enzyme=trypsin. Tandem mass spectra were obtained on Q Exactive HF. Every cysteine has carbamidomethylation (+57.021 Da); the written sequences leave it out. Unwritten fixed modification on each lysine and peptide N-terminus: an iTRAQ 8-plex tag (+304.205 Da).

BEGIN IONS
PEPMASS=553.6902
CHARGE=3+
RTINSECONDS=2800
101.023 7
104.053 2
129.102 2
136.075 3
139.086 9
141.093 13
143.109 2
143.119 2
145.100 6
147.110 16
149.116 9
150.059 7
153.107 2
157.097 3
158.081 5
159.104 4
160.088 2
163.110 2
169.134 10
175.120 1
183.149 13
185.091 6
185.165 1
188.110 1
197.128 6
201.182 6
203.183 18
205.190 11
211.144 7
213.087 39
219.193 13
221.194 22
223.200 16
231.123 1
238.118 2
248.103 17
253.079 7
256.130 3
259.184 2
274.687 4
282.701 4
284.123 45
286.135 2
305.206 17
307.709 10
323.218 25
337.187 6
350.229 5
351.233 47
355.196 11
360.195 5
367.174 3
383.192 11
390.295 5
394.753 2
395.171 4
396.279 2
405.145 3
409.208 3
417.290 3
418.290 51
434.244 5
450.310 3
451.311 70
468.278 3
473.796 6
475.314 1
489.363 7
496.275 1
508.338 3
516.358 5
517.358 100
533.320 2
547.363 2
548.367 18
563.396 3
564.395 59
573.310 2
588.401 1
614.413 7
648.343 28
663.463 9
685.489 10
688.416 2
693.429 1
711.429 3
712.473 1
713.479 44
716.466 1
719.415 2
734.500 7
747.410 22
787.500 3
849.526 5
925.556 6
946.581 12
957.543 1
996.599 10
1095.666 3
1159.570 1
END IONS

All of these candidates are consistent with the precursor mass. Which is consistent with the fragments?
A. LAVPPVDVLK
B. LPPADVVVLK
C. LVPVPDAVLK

Result: C, LVPVPDAVLK.

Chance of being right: 99%
Annotated peaks:
517.358	b2+
451.311	y1+
564.395	y2+
418.290	b1+
284.123	internal PDA
713.479	b4+
946.581	y6+
996.599	b7+
685.489	a4+
663.463	y3+
734.500	y4+
614.413	b3+
489.363	a2+
925.556	b6+
473.796	y6++
849.526	y5+
390.295	a1+
282.701	y2++
1095.666	b8+
286.135	internal DAV
547.363	y2-NH3+
496.275	internal PDAVL